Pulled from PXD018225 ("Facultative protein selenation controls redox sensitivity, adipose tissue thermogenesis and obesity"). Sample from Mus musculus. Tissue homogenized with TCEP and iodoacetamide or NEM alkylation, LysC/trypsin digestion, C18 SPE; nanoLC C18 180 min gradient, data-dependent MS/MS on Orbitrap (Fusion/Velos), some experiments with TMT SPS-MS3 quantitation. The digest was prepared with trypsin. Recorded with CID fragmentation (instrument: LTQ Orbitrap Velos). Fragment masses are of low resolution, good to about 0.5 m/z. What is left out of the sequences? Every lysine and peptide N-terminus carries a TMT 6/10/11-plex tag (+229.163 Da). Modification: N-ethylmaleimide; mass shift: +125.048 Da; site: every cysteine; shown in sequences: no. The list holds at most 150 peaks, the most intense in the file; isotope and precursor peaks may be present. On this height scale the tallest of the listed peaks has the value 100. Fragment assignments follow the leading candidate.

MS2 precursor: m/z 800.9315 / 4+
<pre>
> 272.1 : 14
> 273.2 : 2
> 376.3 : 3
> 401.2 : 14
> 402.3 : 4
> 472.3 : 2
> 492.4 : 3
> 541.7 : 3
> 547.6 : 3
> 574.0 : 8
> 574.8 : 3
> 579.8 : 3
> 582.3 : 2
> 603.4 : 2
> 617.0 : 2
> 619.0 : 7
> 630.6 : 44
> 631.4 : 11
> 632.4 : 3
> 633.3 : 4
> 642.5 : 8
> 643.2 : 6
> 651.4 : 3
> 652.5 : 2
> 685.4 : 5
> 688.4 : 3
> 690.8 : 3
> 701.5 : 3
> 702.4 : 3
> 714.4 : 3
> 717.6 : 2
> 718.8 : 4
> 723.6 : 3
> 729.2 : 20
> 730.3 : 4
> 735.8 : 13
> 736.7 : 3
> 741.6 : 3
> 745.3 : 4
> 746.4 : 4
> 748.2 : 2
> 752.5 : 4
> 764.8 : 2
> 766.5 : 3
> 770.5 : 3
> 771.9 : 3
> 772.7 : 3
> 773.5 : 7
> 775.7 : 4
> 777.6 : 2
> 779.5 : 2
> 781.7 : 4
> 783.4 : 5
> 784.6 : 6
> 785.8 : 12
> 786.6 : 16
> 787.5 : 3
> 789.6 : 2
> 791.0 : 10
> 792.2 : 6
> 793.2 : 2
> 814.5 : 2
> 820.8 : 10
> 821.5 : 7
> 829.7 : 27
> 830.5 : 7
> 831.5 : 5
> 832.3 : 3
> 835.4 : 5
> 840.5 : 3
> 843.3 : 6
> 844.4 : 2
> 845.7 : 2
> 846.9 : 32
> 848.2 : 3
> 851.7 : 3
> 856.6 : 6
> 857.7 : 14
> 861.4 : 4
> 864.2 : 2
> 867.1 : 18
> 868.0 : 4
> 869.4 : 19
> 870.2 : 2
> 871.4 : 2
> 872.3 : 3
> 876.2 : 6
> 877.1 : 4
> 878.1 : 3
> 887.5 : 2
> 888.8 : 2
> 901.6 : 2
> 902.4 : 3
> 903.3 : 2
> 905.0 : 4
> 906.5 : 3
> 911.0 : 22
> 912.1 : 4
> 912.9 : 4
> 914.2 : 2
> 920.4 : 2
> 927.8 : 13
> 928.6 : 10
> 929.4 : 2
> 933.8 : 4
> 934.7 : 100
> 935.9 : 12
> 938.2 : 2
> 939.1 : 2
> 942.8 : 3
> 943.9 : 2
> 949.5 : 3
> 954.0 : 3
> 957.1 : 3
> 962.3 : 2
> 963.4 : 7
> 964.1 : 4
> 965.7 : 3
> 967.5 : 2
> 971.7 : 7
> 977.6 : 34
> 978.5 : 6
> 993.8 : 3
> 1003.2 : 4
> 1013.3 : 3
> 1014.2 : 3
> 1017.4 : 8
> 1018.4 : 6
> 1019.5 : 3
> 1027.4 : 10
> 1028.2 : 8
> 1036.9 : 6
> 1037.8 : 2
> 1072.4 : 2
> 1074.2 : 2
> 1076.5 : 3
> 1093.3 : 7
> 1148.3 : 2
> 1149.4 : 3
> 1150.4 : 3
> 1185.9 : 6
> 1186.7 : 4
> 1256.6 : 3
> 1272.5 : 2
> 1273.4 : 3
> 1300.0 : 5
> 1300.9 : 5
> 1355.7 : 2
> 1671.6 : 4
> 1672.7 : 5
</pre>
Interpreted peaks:
b7 2+ 630.6
b11 2+ 829.7
b12-H2O 2+ or b12-NH3 2+ 869.4
y15-H2O 2+ or y15-NH3 2+ 857.7
y3 401.2
y2 272.1
b13 2+ 927.8
b9 2+ 735.8
b10 2+ 785.8
b15 2+ 1027.4
b11-H2O 2+ 820.8
y8 1017.4
y8 13C 1018.4
y3 13C 402.3
y7 902.4
y4 472.3
y5 603.4
Candidate sequences:
1. KPSVLYLPLTSPVAQMDACMAEPR - 0.99
Modifications: only the fixed ones | Mass error: +3.7 ppm | Explained intensity: 23% | Neutral mass: 3199.697 Da | Residues whose order the peaks leave open: K1-L7, P8-L9, P12-V13, A14-Q15, A18-C19, P23-R24